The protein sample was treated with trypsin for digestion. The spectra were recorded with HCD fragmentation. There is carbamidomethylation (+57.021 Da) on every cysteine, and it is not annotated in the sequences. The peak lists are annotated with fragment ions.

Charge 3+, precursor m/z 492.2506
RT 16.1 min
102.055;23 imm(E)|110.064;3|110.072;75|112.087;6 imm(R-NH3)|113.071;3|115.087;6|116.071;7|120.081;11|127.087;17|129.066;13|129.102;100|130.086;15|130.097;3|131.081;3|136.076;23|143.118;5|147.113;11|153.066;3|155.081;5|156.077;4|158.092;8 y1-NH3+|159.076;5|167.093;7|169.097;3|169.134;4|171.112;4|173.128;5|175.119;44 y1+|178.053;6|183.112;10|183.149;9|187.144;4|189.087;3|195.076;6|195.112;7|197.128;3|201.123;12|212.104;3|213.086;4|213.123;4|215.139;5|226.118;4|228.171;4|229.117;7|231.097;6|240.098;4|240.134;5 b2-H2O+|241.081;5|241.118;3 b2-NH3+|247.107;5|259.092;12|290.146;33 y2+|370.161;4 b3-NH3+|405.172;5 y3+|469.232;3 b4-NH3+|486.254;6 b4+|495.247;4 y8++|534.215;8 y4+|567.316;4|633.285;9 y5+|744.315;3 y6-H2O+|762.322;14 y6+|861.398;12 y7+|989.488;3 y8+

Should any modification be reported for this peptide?
No, nothing to report.

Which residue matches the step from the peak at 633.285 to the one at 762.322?
Measured gap 129.037 versus residue mass 129.043: a match to glutamate (E).

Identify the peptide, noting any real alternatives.
KEEVKVEVEDDR (0.99)

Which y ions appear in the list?
y1, y2, y3, y4, y5, y6, y7 and y8.

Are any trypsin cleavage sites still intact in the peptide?
Yes, 2: after K1 and K5.